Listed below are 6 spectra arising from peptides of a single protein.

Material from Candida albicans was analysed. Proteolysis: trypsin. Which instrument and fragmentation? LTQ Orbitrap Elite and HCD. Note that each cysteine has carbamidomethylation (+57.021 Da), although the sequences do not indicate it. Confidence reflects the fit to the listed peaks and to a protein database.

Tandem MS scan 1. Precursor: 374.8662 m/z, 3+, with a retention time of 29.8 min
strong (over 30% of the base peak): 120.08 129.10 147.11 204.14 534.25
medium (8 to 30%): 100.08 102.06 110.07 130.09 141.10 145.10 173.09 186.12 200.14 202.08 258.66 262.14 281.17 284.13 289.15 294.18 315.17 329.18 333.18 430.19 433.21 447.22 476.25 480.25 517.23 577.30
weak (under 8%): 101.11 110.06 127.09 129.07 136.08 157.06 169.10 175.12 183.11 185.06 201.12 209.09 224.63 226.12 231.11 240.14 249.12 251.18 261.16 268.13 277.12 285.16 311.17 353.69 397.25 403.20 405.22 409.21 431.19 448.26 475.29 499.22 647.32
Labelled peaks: 147.11 (y1 +K) | 204.14 (y2 +G) | 333.18 (y3 +E) | 447.22 (y4 +N) | 534.25 (y5 +S) | 200.14 (b2 +AK) | 329.18 (b3 +E) | 476.25 (b4 +F) | 129.10 (y1-H2O) | 130.09 (y1-NH3) | 186.12 (y2-H2O) | 315.17 (y3-H2O) | 430.19 (y4-NH3) | 517.23 (y5-NH3) | 183.11 (b2-NH3) | 311.17 (b3-H2O) | 448.26 (a4) | 405.22 (int(KEF)) | 101.11 (imm K) | 102.06 (imm E) | 120.08 (imm F)
Call: AKEFLSNEGK (99%)

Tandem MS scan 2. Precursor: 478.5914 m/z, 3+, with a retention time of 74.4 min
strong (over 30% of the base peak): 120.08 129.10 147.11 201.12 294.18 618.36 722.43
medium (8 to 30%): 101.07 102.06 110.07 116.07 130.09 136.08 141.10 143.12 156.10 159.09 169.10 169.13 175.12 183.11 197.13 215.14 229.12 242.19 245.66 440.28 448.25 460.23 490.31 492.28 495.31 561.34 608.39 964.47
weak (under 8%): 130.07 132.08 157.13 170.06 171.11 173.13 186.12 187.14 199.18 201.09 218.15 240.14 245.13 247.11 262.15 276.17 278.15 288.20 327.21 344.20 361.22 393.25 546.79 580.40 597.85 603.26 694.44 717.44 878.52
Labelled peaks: 147.11 (y1 +K) | 294.18 (y2 +F) | 393.25 (y3 +V) | 197.13 (y3²⁺) | 490.31 (y4 +P) | 245.66 (y4²⁺) | 964.47 (y8) | 546.79 (y9²⁺ +K) | 229.12 (b2 +DL) | 129.10 (y1-H2O) | 130.09 (y1-NH3) | 276.17 (y2-H2O) | 201.12 (a2) | 344.20 (int(PVF)) | 102.06 (imm E) | 120.08 (imm F)
Call: DLIKTEEDPVFK (99%)

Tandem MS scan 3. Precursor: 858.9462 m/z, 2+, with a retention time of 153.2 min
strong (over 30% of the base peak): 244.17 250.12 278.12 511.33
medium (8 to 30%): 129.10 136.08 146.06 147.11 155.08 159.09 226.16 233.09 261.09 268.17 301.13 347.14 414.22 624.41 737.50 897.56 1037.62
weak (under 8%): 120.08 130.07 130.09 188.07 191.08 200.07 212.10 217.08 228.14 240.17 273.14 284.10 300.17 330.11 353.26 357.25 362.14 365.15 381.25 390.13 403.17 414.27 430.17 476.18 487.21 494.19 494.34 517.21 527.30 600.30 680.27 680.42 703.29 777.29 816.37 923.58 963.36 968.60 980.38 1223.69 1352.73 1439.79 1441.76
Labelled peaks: 147.11 (y1 +K) | 244.17 (y2 +P) | 357.25 (y3 +I) | 414.27 (y4 +G) | 511.33 (y5 +P) | 624.41 (y6 +L) | 737.50 (y7 +I) | 923.58 (y8 +W) | 1037.62 (y9 +N) | 1223.69 (y10 +W) | 1352.73 (y11 +E) | 1439.79 (y12 +S) | 278.12 (b2 +NY) | 365.15 (b3 +S) | 494.19 (b4 +E) | 680.27 (b5 +W) | 129.10 (y1-H2O) | 130.09 (y1-NH3) | 226.16 (y2-H2O) | 261.09 (b2-NH3) | 347.14 (b3-H2O) | 476.18 (b4-H2O) | 777.29 (b6-NH3) | 250.12 (a2) | 155.08 (int(PG)) | 217.08 (int(SE)) | 268.17 (int(LPG)) | 273.14 (int(WN-CO)) | 300.17 (int(WI)) | 301.13 (int(WN)) | 381.25 (int(ILPG)) | 403.17 (int(SEW)) | 414.22 (int(NWI)) | 430.17 (int(EWN)) | 487.21 (int(WNW)) | 517.21 (int(SEWN)) | 527.30 (int(NWIL)) | 600.30 (int(WNWI)) | 136.08 (imm Y) | 159.09 (imm W)
Call: NYSEWNWILPGIPK (99%)

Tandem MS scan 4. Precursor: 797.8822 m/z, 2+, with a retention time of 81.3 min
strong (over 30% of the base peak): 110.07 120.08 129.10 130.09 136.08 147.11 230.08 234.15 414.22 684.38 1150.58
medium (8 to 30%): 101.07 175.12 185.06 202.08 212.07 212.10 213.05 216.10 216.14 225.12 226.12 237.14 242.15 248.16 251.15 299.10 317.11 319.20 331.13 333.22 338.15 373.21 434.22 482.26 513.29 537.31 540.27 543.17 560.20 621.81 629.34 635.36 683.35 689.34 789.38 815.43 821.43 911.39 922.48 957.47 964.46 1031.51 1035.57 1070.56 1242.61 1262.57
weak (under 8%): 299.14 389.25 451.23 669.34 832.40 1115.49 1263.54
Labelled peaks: 147.11 (y1 +K) | 234.15 (y2 +S) | 333.22 (y3 +V) | 537.31 (y5 +GF) | 684.38 (y6 +F) | 821.43 (y7 +H) | 922.48 (y8 +T) | 1035.57 (y9 +L) | 683.35 (y12²⁺ +SQD) | 230.08 (b2 +DN) | 317.11 (b3 +S) | 560.20 (b5 +QD) | 911.39 (b8 +LTH) | 1115.49 (b10 +FG) | 129.10 (y1-H2O) | 130.09 (y1-NH3) | 216.14 (y2-H2O) | 212.07 (b2-H2O) | 213.05 (b2-NH3) | 299.10 (b3-H2O) | 543.17 (b5-NH3) | 202.08 (a2) | 789.38 (parent-NH3²⁺) | 216.10 (int(SQ)) | 331.13 (int(SQD)) | 101.07 (imm Q) | 110.07 (imm H) | 120.08 (imm F)
Call: DNSQDLTHFGFVSK (99%)

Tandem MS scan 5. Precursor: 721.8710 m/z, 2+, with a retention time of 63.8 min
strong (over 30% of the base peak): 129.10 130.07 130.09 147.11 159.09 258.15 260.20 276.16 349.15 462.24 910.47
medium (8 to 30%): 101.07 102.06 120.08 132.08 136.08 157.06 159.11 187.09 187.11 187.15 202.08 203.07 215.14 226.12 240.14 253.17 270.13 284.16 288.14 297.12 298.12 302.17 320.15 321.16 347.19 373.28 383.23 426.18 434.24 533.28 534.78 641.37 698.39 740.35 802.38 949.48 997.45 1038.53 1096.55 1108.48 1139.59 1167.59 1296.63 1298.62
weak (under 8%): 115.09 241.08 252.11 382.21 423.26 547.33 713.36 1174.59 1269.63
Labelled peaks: 147.11 (y1 +K) | 276.16 (y2 +E) | 347.19 (y3 +A) | 533.28 (y4 +W) | 802.38 (y7 +GPD) | 641.37 (b5) | 698.39 (b6 +G) | 910.47 (b8 +PD) | 1096.55 (b9 +W) | 1167.59 (b10 +A) | 1296.63 (b11 +E) | 129.10 (y1-H2O) | 130.09 (y1-NH3) | 258.15 (y2-H2O) | 253.17 (b2-NH3) | 382.21 (b3-NH3) | 1139.59 (a10) | 713.36 (parent-NH3²⁺) | 102.06 (imm E) | 159.09 (imm W)
Call: LRELEGPDWAEK (99%)

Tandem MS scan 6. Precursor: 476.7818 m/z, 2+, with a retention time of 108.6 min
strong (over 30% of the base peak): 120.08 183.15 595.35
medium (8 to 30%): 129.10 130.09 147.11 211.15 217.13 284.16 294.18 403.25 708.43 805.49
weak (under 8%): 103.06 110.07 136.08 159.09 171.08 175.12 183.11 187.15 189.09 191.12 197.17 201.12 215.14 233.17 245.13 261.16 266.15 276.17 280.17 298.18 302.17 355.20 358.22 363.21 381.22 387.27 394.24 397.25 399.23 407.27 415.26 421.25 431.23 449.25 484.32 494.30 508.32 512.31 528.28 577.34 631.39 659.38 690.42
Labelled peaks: 147.11 (y1 +K) | 294.18 (y2 +F) | 407.27 (y3 +L) | 508.32 (y4 +T) | 595.35 (y5 +S) | 298.18 (y5²⁺) | 708.43 (y6 +I) | 805.49 (y7 +P) | 403.25 (y7²⁺) | 245.13 (b2 +FP) | 358.22 (b3 +I) | 659.38 (b6 +STL) | 129.10 (y1-H2O) | 130.09 (y1-NH3) | 276.17 (y2-H2O) | 577.34 (y5-H2O) | 690.42 (y6-H2O) | 394.24 (y7-H2O²⁺) | 528.28 (b5-H2O) | 217.13 (a2) | 631.39 (a6) | 171.08 (int(ST-H2O)) | 183.11 (int(IS-H2O)) | 183.15 (int(PI-CO)) | 187.15 (int(TL-CO)) | 189.09 (int(ST)) | 201.12 (int(IS)) | 211.15 (int(PI)) | 215.14 (int(TL)) | 233.17 (int(LF-CO)) | 261.16 (int(LF)) | 284.16 (int(IST-H2O)) | 302.17 (int(IST)) | 399.23 (int(PIST)) | 415.26 (int(ISTL)) | 449.25 (int(STLF)) | 512.31 (int(PISTL)) | 120.08 (imm F)
Call: FPISTLFK (99%)

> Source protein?
Uncharacterized protein (CAALFM_C202310WA, A0A1D8PGJ9).

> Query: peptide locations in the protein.
FPISTLFK (7-14), NYSEWNWILPGIPK (71-84), DNSQDLTHFGFVSK (92-105), LRELEGPDWAEK (164-175), AKEFLSNEGK (193-202), DLIKTEEDPVFK (236-247).

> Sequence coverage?
Together they cover 70 out of 248 residues (28%).